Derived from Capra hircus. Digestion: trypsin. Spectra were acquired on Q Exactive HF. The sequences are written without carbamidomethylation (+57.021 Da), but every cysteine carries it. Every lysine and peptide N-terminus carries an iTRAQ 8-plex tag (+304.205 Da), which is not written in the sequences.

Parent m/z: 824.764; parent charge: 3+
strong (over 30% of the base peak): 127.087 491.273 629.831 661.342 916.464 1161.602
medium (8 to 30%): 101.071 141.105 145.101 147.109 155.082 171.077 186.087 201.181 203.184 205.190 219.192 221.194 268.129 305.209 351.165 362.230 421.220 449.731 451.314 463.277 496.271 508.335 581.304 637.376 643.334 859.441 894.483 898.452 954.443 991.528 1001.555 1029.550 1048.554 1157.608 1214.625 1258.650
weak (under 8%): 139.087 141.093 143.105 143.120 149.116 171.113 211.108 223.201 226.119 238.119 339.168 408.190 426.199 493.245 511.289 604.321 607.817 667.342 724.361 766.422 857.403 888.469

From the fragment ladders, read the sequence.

Precursor record: m/z 824.764 | charge 3+ | neutral mass 2471.270 Da.

y series, read from the C-terminus, beginning at water plus a proton (19.018):
y1 451.314: +432.296 = K(+304.21)
y2 508.335: +57.021 = G
y3 637.376: +129.041 = E
y4 766.422: +129.046 = E
y? 894.483: +128.061 = tentatively Q, or A + G, order unknown
y? 991.528: +97.045 = P
y? 1048.554: +57.026 = G
y? 1161.602: +113.048 = P(+15.99)
y? 1258.650: +97.048 = P
Last y ion to whole peptide (MH+): 1213.63 = residues not identified by this step

b series, read from the N-terminus, starting from a proton (1.007):
b1 362.230: +361.223 = G with the terminal +304.21
b2 491.273: +129.043 = E
b3 604.321: +113.048 = P(+15.99)
b4 661.342: +57.021 = G
b6 859.441: +198.099 = tentatively P + T, order unknown
b7 916.464: +57.023 = G
b8 1029.550: +113.086 = L/I
b9 1157.608: +128.058 = Q
b10 1214.625: +57.017 = G

So far the sequence reads GEP[Oxidation]G{198.099}GLQGPP[Oxidation]GP{128.061}EEGK, with masses in place of the unread parts. Leu and Ile weigh the same, so both are written L.

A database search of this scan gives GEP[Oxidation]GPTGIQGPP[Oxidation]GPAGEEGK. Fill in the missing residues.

Gap 198.099 -> PT (198.100)
Gap 128.061 -> AG (128.059)
Its calculated mass is 2471.275 Da, and the precursor gives 2471.270.

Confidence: 90%
Fragment annotation: 101.071 is Imm-Q; 127.087 is internal GP-CO; 155.082 is internal GP; 171.077 is internal P[Oxidation]G; 171.113 is internal GI; 186.087 is internal QG; 211.108 is internal PP[Oxidation]; 226.119 is internal GPA; 268.129 is internal P[Oxidation]GP; 305.209 is intact tag; 362.230 is b1; 426.199 is internal P[Oxidation]GPTG; 451.314 is y1; 463.277 is a2; 491.273 is b2; 496.271 is y7^2+; 508.335 is y2; 581.304 is y9^2+; 604.321 is b3; 629.831 is y10^2+; 637.376 is y3; 643.334 is b4-H2O; 661.342 is b4; 766.422 is y4; 859.441 is b6; 888.469 is a7; 894.483 is y6; 898.452 is b7-H2O; 916.464 is b7; 991.528 is y7; 1001.555 is a8; 1029.550 is b8; 1048.554 is y8; 1157.608 is b9; 1161.602 is y9; 1214.625 is b10; 1258.650 is y10